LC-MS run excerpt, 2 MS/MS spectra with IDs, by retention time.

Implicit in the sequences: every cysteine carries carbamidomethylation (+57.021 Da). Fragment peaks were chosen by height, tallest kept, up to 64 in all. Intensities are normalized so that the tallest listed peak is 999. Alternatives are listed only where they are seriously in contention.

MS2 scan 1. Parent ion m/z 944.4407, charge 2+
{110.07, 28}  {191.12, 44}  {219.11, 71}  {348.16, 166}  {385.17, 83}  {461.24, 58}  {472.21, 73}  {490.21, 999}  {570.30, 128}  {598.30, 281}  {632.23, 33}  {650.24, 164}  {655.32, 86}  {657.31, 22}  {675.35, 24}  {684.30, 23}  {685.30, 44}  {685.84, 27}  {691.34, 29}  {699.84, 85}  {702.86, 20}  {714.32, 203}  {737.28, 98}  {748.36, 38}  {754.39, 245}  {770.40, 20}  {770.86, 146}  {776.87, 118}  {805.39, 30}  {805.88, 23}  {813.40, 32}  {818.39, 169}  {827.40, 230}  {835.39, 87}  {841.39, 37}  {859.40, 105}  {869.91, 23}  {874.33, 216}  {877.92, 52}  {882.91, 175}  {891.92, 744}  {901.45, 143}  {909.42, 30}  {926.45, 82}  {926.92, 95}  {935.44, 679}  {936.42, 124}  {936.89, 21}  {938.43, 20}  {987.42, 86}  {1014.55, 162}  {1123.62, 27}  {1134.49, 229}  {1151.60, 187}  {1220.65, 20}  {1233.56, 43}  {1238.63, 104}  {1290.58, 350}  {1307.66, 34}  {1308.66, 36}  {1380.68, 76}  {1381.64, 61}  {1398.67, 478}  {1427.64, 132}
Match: AFELHGVFLHSCPGTES
Est. probability: 0.99
Fragment annotation: {"110.07": "H immonium", "191.12": "a2", "219.11": "b2", "348.16": "b3", "385.17": "int PGTE", "461.24": "b4", "472.21": "y5-H2O", "490.21": "y5", "570.30": "a5", "598.30": "b5", "632.23": "y6-H2O", "650.24": "y6", "655.32": "b6", "699.84": "b12++", "714.32": "y13++", "737.28": "y7", "748.36": "b13++", "754.39": "b7", "770.86": "y14++", "776.87": "b14++", "818.39": "b15-H2O++", "827.40": "b15++", "835.39": "y15++", "874.33": "y8", "882.91": "b16-H2O++", "891.92": "b16++", "901.45": "b8", "935.44": "p-H2O++", "987.42": "y9", "1014.55": "b9", "1134.49": "y10", "1151.60": "b10", "1233.56": "y11", "1238.63": "b11", "1290.58": "y12", "1398.67": "b12", "1427.64": "y13"}

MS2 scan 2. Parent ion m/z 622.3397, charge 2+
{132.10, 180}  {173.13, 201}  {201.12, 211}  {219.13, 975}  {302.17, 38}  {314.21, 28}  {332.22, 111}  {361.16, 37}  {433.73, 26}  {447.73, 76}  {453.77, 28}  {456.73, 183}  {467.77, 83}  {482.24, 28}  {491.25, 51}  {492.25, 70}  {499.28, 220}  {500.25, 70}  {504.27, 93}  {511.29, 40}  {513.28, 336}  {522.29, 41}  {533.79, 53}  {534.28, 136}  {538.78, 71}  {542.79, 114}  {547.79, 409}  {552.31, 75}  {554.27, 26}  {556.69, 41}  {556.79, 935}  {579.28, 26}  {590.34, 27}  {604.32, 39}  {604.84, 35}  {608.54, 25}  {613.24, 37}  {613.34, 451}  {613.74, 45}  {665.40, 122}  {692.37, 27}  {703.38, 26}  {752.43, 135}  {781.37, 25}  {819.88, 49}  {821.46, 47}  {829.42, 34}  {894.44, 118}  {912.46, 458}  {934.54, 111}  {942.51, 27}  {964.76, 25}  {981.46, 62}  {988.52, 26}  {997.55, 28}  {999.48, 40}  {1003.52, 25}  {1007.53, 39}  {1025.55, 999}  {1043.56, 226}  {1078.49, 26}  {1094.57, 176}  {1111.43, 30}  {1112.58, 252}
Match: SLTLHISCLSL
Est. probability: 0.99
Fragment annotation: {"132.10": "y1", "173.13": "a2", "201.12": "b2", "219.13": "y2", "302.17": "b3", "314.21": "y3-H2O", "332.22": "y3", "361.16": "int ISC", "447.73": "b8-H2O++", "456.73": "b8++", "492.25": "y4", "504.27": "b9-H2O++", "513.28": "b9++", "522.29": "y9++", "547.79": "b10-H2O++", "552.31": "b5", "556.79": "b10++", "579.28": "y5", "613.34": "p-H2O++", "665.40": "b6", "692.37": "y6", "752.43": "b7", "829.42": "y7", "894.44": "b8-H2O", "912.46": "b8", "942.51": "y8", "997.55": "a9", "1007.53": "b9-H2O", "1025.55": "b9", "1043.56": "y9", "1094.57": "b10-H2O", "1112.58": "b10"}

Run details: Frag. method: HCD. The sample consists of synthetic peptides.